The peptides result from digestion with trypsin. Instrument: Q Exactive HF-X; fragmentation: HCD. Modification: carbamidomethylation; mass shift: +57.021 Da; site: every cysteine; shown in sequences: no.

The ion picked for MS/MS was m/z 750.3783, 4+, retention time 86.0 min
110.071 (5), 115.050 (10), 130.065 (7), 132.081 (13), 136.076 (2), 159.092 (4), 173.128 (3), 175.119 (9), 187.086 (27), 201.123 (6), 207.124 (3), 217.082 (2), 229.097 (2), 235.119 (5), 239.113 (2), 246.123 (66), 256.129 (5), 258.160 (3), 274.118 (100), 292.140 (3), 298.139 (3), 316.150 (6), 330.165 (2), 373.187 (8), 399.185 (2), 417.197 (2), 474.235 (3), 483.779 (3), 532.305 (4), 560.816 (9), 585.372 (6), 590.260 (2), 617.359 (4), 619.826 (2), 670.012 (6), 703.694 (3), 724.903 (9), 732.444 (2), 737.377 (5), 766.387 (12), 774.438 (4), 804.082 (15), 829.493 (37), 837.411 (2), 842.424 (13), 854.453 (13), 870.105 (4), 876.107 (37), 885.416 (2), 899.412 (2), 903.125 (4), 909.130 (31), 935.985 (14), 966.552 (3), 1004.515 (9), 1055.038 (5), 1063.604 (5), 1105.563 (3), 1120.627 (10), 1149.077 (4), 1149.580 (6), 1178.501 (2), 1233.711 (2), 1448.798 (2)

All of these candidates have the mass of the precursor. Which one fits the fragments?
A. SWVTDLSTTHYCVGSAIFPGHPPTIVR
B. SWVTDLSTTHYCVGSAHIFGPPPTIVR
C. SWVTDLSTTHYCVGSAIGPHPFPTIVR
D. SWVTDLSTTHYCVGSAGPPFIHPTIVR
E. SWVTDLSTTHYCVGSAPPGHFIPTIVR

Chosen: C (SWVTDLSTTHYCVGSAIGPHPFPTIVR). Series b and y, matched ions: 26 for A, 24 for B, 32 for C, 24 for D and 24 for E.

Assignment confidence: almost certain
Fragment annotation:
175.119: y_1
585.372: y_5
732.444: y_6
829.493: y_7
966.552: y_8
483.779: y_8++
1063.604: y_9
532.305: y_9++
1120.627: y_10
560.816: y_10++
1233.711: y_11
617.359: y_11++
1448.798: y_14
724.903: y_14++
774.438: y_15++
854.453: y_16++
935.985: y_17++
1004.515: y_18++
670.012: y_18+++
1055.038: y_19++
703.694: y_19+++
1105.563: y_20++
737.377: y_20+++
1149.077: y_21++
766.387: y_21+++
804.082: y_22+++
842.424: y_23+++
876.107: y_24+++
909.130: y_25+++
274.118: b_2
373.187: b_3
474.235: b_4
246.123: a_2
173.128: int(VT-CO)
201.123: int(VT)
207.124: int(PH-CO)
217.082: int(TD)
235.119: int(PH)
239.113: int(TH)
292.140: int(GPH)
298.139: int(VTD-H2O)
316.150: int(VTD)
330.165: int(TDL)
417.197: int(TDLS)
110.071: H immonium
136.076: Y immonium
159.092: W immonium
1149.580: y_21++ iso1